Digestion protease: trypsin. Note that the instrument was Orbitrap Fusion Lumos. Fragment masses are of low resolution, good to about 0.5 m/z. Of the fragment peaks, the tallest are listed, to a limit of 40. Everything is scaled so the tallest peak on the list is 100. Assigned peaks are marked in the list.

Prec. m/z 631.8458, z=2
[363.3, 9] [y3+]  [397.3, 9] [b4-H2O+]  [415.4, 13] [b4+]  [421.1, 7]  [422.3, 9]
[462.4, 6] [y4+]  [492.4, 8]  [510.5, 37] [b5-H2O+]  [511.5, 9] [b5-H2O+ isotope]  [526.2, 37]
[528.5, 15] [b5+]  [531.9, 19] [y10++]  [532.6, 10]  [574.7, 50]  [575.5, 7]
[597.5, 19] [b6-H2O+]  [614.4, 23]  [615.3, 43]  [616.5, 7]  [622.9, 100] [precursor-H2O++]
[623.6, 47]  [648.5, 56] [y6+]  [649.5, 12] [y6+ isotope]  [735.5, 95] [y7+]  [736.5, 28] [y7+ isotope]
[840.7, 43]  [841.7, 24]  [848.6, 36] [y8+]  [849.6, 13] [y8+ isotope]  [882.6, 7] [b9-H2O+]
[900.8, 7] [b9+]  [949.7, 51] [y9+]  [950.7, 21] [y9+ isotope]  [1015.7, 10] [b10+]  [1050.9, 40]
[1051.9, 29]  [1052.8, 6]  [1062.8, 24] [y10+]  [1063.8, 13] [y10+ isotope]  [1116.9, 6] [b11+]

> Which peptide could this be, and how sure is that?
SLLTISGEVDTK (99%)

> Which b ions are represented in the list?
b4, b5, b9, b10 and b11.

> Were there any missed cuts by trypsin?
There are none.

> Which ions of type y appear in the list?
y3, y4, y6, y7, y8, y9 and y10.

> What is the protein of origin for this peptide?
Uncharacterized protein (SELMODRAFT_156847, D8SN26), residues 249 to 260.